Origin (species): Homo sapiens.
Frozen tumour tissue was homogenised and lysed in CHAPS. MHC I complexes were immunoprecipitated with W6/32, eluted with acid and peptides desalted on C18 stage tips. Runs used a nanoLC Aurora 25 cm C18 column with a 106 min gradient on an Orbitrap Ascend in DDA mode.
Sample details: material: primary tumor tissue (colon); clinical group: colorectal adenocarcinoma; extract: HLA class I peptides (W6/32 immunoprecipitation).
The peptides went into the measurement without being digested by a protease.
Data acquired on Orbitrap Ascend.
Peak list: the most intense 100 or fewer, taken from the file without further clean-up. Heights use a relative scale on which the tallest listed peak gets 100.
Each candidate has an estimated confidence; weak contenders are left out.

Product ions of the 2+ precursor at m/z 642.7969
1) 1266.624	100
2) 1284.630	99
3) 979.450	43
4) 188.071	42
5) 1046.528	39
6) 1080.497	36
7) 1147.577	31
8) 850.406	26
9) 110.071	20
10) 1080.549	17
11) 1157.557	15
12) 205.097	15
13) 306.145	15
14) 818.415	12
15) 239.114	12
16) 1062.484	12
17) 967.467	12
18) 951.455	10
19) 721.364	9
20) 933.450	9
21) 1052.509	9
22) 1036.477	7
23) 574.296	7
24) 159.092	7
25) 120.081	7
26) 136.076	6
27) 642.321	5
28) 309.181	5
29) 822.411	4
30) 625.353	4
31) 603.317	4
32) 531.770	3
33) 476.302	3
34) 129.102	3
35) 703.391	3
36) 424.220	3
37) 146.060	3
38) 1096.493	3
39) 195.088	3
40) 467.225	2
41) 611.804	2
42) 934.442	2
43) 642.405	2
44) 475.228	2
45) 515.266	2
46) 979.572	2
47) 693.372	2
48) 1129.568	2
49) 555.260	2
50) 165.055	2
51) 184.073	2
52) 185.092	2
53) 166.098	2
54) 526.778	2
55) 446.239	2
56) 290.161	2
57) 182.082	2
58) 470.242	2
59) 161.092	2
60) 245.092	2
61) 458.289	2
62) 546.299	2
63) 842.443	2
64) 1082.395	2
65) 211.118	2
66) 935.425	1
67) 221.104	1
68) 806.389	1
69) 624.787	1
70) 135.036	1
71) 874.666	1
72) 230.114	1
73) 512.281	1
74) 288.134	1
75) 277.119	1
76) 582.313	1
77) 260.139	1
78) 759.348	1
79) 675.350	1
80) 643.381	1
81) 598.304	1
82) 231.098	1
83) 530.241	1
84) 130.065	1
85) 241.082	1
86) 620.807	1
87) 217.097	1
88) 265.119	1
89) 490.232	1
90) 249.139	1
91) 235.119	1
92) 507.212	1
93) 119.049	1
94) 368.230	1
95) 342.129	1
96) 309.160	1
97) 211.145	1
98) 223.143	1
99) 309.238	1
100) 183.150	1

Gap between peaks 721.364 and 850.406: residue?
The match is glutamate (E): gap 129.042, residue mass 129.043.

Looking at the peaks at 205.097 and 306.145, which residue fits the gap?
A residue mass of 101.048, that of threonine (T), matches the observed gap of 101.048.

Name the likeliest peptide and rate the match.
TSRTQFEETW (0.99)

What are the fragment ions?
120.08 = imm F; 159.09 = imm W; 161.09 = a2; 205.10 = y1; 288.13 = y2-H2O; 306.15 = y2; 446.24 = b4; 490.23 = b8^2; 507.21 = FEET internal; 546.30 = a5; 574.30 = b5; 693.37 = a6; 721.36 = b6; 822.41 = a7; 850.41 = b7; 951.46 = a8; 979.45 = b8; 1052.51 = a9; 1062.48 = b9-H2O; 1080.50 = b9

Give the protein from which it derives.
Huntingtin (HTT, P42858), residues 2459 to 2468.

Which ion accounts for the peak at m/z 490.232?
The m/z 490.232 peak is b8^2, meaning the first 8 residues (TSRTQFEE), charge 2+.